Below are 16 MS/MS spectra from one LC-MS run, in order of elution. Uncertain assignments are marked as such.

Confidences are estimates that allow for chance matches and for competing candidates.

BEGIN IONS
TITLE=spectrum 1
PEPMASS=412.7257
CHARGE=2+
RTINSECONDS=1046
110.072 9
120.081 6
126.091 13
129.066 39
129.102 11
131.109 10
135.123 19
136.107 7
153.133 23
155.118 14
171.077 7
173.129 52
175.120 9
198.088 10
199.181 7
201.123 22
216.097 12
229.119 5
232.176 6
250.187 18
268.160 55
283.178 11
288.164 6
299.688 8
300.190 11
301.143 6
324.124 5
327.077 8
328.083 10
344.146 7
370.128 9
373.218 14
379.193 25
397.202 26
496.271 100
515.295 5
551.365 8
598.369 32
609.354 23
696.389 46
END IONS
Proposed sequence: GASIVEDK(+6.02)
Assignment confidence: 0.99
Competing matches: n/a
Mods: a heavy SILAC label on K8
Source protein: Glutamate dehydrogenase 1, mitochondrial (Glud1, P26443)
Order taken from the database: G1-A2
Assigned peaks: 129.066 -> b2; 135.123 -> y1-H2O; 136.107 -> y1-NH3; 153.133 -> y1; 173.129 -> internal SI-CO; 198.088 -> b3-H2O; 201.123 -> internal SI; 216.097 -> b3; 229.119 -> internal VE; 268.160 -> y2; 300.190 -> internal SIV; 344.146 -> internal VED; 379.193 -> y3-H2O; 397.202 -> y3; 496.271 -> y4; 609.354 -> y5; 696.389 -> y6

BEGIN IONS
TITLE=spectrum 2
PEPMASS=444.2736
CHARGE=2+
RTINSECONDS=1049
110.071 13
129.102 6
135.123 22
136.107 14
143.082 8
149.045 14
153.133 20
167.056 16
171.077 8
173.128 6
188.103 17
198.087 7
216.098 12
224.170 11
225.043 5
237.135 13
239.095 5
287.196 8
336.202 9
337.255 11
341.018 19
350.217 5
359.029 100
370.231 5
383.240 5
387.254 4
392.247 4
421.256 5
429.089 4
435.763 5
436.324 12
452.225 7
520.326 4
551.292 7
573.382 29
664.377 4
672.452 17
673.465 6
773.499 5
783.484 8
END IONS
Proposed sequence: NTVHVLAK(+6.02)
Assignment confidence: 0.99
Competing matches: n/a
Mods: a heavy SILAC label on K8
Source protein: Uricase (Uox, P25688)
Order taken from the database: none
Assigned peaks: 110.071 -> imm. H; 135.123 -> y1-H2O; 136.107 -> y1-NH3; 153.133 -> y1; 188.103 -> a2; 198.087 -> b2-H2O; 216.098 -> b2; 224.170 -> y2; 237.135 -> internal VH; 287.196 -> y5²⁺; 336.202 -> internal VHV; 337.255 -> y3; 350.217 -> internal HVL; 387.254 -> y7²⁺; 421.256 -> internal HVLA; 435.763 -> parent-NH3²⁺; 436.324 -> y4; 452.225 -> b4; 551.292 -> b5; 573.382 -> y5; 664.377 -> b6; 672.452 -> y6; 773.499 -> y7

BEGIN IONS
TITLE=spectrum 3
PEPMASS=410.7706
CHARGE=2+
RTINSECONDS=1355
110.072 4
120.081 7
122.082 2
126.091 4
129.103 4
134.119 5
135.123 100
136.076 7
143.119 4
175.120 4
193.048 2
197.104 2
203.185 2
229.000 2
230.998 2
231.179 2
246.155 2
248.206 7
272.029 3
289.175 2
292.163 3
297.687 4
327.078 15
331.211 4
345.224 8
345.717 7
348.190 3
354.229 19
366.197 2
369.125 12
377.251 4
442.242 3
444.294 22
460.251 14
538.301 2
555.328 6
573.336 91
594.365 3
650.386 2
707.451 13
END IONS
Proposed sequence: none found

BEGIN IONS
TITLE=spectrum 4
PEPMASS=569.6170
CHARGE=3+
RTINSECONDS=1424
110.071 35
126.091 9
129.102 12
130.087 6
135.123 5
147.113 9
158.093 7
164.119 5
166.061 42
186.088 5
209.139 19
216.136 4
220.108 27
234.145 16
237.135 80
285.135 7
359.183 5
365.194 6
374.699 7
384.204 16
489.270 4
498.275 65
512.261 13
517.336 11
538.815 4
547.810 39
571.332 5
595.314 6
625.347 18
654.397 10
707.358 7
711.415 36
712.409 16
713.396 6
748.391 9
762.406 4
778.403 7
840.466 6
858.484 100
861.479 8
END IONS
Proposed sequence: NAIHTYTQAGSHMAAK(+6.02)
Assignment confidence: 0.60
Competing matches: n/a
Assigned peaks: 110.071 -> imm. H; 135.123 -> y1-H2O; 158.093 -> a2; 186.088 -> b2; 707.358 -> y7; 778.403 -> y8

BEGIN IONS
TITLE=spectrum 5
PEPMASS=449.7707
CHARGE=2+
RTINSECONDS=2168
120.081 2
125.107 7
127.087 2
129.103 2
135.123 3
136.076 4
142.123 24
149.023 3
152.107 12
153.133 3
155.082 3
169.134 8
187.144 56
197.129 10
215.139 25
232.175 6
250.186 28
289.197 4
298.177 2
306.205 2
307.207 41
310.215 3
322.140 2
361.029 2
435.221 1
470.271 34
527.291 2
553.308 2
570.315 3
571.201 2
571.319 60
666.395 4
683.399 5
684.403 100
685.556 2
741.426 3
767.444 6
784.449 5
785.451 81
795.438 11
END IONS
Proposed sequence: LTITYGPK(+6.02)
Assignment confidence: 0.99
Competing matches: n/a
Mods: a heavy SILAC label on K8
Source protein: Fatty acid-binding protein, liver (Fabp1, P12710)
Order taken from the database: none
Assigned peaks: 127.087 -> internal GP-CO; 135.123 -> y1-H2O; 136.076 -> imm. Y; 153.133 -> y1; 155.082 -> internal GP; 187.144 -> a2; 197.129 -> b2-H2O; 215.139 -> b2; 232.175 -> y2-H2O; 250.186 -> y2; 289.197 -> y3-H2O; 307.207 -> y3; 310.215 -> b3-H2O; 322.140 -> internal TYG; 435.221 -> internal ITYG; 470.271 -> y4; 553.308 -> y5-H2O; 571.319 -> y5; 666.395 -> y6-H2O; 684.403 -> y6; 767.444 -> y7-H2O; 785.451 -> y7

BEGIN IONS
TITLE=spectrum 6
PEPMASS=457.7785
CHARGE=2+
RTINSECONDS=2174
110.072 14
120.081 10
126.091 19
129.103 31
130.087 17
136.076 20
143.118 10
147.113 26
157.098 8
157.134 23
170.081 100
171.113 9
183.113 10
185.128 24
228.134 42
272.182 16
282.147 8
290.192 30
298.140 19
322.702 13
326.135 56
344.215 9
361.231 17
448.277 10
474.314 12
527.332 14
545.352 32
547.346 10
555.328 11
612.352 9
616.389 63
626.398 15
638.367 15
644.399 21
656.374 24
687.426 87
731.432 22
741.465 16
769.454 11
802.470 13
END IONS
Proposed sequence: QIQAALHK(+6.02)
Assignment confidence: 0.25
Competing matches: QLQAALHK(+6.02) - 0.25; LNAWLGIK - 0.10
Assigned peaks, assuming the first: 110.072 -> imm. H; 272.182 -> y2-H2O; 290.192 -> y2; 474.314 -> y4; 545.352 -> y5; 656.374 -> y6-NH3; 769.454 -> y7-NH3

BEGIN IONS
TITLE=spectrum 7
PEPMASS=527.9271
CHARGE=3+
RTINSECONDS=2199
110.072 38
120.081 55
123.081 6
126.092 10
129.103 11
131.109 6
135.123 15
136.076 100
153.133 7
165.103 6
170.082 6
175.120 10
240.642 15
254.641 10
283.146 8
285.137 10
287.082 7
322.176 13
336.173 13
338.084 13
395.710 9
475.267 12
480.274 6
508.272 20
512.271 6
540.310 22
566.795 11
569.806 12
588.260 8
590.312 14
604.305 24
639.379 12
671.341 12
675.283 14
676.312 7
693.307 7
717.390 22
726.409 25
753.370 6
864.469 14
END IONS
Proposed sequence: HFGYTSYSVSNSVK(+6.02)
Assignment confidence: 0.90
Competing matches: n/a
Mods: a heavy SILAC label on K14
Source protein: Cathepsin B (Ctsb, P10605)
Order taken from the database: H1-F2, G3-S6, S10-V13
Assigned peaks: 110.072 -> imm. H; 120.081 -> imm. F; 135.123 -> y1-H2O; 136.076 -> imm. Y; 153.133 -> y1; 285.137 -> b2; 540.310 -> y5; 588.260 -> b5-H2O; 639.379 -> y6; 693.307 -> b6; 726.409 -> y7

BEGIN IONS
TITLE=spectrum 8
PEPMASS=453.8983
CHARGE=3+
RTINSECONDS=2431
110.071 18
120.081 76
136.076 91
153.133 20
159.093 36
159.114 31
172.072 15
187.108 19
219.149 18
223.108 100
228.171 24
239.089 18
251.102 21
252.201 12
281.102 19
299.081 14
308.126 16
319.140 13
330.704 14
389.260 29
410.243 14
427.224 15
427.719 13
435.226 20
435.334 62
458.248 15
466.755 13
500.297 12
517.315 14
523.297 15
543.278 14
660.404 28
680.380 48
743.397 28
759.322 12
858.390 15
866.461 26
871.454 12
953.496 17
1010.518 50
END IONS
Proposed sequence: VSYGSWYQHVK(+6.02)
Assignment confidence: 0.99
Competing matches: n/a
Mods: a heavy SILAC label on K11
Order taken from the database: V1-S2
Assigned peaks: 110.071 -> imm. H; 136.076 -> imm. Y; 153.133 -> y1; 159.093 -> imm. W; 159.114 -> a2; 187.108 -> b2; 223.108 -> internal SY-CO; 251.102 -> internal SY; 252.201 -> y2; 308.126 -> internal SYG; 389.260 -> y3; 500.297 -> y4-NH3; 517.315 -> y4; 680.380 -> y5; 866.461 -> y6; 953.496 -> y7; 1010.518 -> y8

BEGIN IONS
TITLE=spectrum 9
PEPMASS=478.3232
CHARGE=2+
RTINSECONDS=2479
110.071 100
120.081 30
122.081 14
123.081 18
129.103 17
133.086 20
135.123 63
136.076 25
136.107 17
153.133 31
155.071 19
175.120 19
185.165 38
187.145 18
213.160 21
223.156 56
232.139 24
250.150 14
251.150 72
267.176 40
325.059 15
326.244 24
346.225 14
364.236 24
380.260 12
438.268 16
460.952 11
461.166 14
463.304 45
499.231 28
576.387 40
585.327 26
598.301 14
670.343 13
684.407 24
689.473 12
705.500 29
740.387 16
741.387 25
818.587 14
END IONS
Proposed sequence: HLIVLINK(+6.02)
Assignment confidence: 0.99
Competing matches: n/a
Mods: a heavy SILAC label on K8
Source protein: Eukaryotic peptide chain release factor GTP-binding subunit ERF3A (Gspt1, Q8R050)
Order taken from the database: none
Assigned peaks: 110.071 -> imm. H; 135.123 -> y1-H2O; 136.107 -> y1-NH3; 153.133 -> y1; 185.165 -> internal IV-CO; 213.160 -> internal IV; 223.156 -> a2; 250.150 -> y2-NH3; 251.150 -> b2; 267.176 -> y2; 326.244 -> internal LIV; 346.225 -> b3-H2O; 364.236 -> b3; 380.260 -> y3; 463.304 -> b4; 576.387 -> b5; 689.473 -> b6; 705.500 -> y6; 818.587 -> y7

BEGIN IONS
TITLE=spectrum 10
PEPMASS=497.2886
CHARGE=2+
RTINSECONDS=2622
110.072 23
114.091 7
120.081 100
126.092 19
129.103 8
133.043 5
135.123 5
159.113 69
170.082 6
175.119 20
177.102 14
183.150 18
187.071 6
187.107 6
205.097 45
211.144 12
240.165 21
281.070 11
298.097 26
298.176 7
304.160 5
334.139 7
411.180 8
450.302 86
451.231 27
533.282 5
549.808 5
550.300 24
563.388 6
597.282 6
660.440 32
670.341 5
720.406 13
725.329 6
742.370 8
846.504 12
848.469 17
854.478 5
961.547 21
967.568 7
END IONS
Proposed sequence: FGEPIPISK(+6.02)
Assignment confidence: 0.99
Competing matches: n/a
Mods: a heavy SILAC label on K9
Source protein: Fumarylacetoacetase (Fah, P35505)
Order taken from the database: P6-I7, S8-K9
Assigned peaks: 120.081 -> imm. F; 135.123 -> y1-H2O; 177.102 -> a2; 183.150 -> internal PI-CO; 187.071 -> internal GE; 205.097 -> b2; 211.144 -> internal PI; 240.165 -> y2; 298.176 -> internal PIS; 334.139 -> b3; 450.302 -> y4; 563.388 -> y5; 660.440 -> y6; 846.504 -> y8

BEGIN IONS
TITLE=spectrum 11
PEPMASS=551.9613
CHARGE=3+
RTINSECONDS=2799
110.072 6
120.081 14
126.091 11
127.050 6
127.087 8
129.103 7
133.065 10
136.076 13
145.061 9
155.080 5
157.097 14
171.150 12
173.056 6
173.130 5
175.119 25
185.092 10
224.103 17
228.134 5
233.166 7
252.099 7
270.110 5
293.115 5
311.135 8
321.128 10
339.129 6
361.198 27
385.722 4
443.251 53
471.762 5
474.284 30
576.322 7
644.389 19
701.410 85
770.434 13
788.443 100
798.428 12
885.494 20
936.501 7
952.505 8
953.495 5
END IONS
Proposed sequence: VVYEAGVFNVTAGHGK(+6.02)
Assignment confidence: 0.50
Competing matches: n/a
Assigned peaks: 110.072 -> imm. H; 120.081 -> imm. F; 136.076 -> imm. Y; 171.150 -> a2; 576.322 -> y6; 936.501 -> y9

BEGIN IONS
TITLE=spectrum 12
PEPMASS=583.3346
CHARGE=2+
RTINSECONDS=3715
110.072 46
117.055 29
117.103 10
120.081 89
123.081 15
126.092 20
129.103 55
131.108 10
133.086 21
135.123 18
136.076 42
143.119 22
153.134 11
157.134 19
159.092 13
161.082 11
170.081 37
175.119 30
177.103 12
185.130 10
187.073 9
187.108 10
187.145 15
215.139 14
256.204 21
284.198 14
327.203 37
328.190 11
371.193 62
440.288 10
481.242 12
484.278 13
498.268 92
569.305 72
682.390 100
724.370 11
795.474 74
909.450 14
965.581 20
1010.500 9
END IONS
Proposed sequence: no confident match

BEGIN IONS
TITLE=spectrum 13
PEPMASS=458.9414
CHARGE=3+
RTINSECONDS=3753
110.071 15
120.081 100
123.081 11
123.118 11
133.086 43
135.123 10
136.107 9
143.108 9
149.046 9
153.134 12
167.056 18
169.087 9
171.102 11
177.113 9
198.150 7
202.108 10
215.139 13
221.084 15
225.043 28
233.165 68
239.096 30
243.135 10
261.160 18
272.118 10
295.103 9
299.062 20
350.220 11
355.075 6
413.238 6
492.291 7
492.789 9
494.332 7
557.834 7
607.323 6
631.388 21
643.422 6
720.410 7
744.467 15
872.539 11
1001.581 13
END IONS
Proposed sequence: LFLEQIHVLEK(+6.02)
Assignment confidence: 0.99
Competing matches: n/a
Mods: a heavy SILAC label on K11
Order taken from the database: L1-F2, V8-E10
Assigned peaks: 110.071 -> imm. H; 120.081 -> imm. F; 135.123 -> y1-H2O; 136.107 -> y1-NH3; 153.134 -> y1; 215.139 -> internal LE-CO; 233.165 -> a2; 243.135 -> internal LE; 261.160 -> b2; 350.220 -> internal IHV; 492.291 -> y8-H2O²⁺; 492.789 -> y8-H2O²⁺ isotope; 494.332 -> y4; 557.834 -> y9²⁺; 631.388 -> y5; 744.467 -> y6; 872.539 -> y7; 1001.581 -> y8

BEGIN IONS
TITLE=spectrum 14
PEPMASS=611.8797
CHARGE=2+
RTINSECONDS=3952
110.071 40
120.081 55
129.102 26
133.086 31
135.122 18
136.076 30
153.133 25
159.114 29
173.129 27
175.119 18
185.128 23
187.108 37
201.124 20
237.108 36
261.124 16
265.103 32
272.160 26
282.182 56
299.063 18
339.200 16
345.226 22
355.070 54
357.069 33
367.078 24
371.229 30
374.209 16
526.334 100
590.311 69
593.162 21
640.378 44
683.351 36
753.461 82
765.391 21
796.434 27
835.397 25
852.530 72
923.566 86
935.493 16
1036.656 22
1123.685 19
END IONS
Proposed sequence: VSLAVLNPYIK(+6.02)
Assignment confidence: 0.99
Competing matches: n/a
Mods: a heavy SILAC label on K11
Source protein: ATP synthase peripheral stalk subunit OSCP, mitochondrial (Atp5po, Q9DB20)
Order taken from the database: P8-I10
Assigned peaks: 135.122 -> y1-H2O; 136.076 -> imm. Y; 153.133 -> y1; 159.114 -> a2; 173.129 -> internal SL-CO; 185.128 -> internal LA; 187.108 -> b2; 201.124 -> internal SL; 261.124 -> internal PY; 272.160 -> internal SLA; 282.182 -> b3-H2O; 371.229 -> b4; 374.209 -> internal PYI; 526.334 -> y4; 640.378 -> y5; 753.461 -> y6; 852.530 -> y7; 923.566 -> y8; 1036.656 -> y9; 1123.685 -> y10

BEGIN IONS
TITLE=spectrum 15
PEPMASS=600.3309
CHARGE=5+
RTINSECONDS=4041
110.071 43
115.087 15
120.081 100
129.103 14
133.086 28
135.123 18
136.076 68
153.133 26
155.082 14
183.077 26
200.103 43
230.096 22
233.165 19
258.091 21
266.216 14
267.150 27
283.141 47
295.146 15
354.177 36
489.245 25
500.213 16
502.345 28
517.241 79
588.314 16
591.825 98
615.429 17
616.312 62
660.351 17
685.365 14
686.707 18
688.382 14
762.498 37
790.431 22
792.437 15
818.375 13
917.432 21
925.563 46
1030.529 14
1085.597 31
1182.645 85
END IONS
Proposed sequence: AQFFLQLSPSHYALLHYHHGAVTLLK(+6.02)
Assignment confidence: 0.60
Competing matches: n/a
Assigned peaks: 110.071 -> imm. H; 120.081 -> imm. F; 135.123 -> y1-H2O; 136.076 -> imm. Y; 153.133 -> y1; 183.077 -> b2-NH3; 200.103 -> b2; 266.216 -> y2; 688.382 -> y18³⁺

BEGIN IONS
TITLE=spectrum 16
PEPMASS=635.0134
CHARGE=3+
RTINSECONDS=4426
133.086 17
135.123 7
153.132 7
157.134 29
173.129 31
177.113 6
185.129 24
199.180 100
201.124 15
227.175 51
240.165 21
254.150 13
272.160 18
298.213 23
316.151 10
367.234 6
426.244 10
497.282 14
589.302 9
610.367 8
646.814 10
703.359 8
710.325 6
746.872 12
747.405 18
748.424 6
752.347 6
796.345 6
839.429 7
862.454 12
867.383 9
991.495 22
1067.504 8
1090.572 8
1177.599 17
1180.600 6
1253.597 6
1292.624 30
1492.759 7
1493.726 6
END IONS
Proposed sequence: LIALSIDSVEDHLAWSK(+6.02)
Assignment confidence: 0.99
Competing matches: n/a
Mods: a heavy SILAC label on K17
Source protein: Peroxiredoxin-6 (Prdx6, O08709)
Order taken from the database: D11-H12
Assigned peaks: 135.123 -> y1-H2O; 153.132 -> y1; 157.134 -> internal IA-CO; 173.129 -> internal LS-CO; 185.129 -> internal IA; 199.180 -> a2; 201.124 -> internal LS; 227.175 -> b2; 240.165 -> y2; 254.150 -> internal ALS-H2O; 272.160 -> internal ALS; 298.213 -> b3; 316.151 -> internal SID; 426.244 -> y3; 497.282 -> y4; 589.302 -> y10²⁺; 610.367 -> y5; 646.814 -> y11²⁺; 703.359 -> y12²⁺; 746.872 -> y13²⁺; 862.454 -> y7; 991.495 -> y8; 1090.572 -> y9; 1177.599 -> y10; 1292.624 -> y11

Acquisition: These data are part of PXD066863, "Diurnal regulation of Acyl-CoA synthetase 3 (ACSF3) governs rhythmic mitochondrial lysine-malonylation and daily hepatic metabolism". The sample analysed here came from Mus musculus. The study asks how the mitochondrial enzyme ACSF3 drives daily rhythms of protein lysine malonylation and hepatic metabolism. Livers from control shRNA and Acsf3 knockdown mice were collected around the clock, spiked with a common heavy SILAC liver reference, and malonylated peptides were enriched and quantified. Sample details: material: liver; genotype: Acsf3 knockdown (sh-Acsf3); time: 21 hour; extract: anti-malonyl-lysine antibody enrichment; spike-in: heavy SILAC liver reference mix. The digest was prepared with trypsin. Fragmentation by HCD; spectra measured on Orbitrap Exploris 480.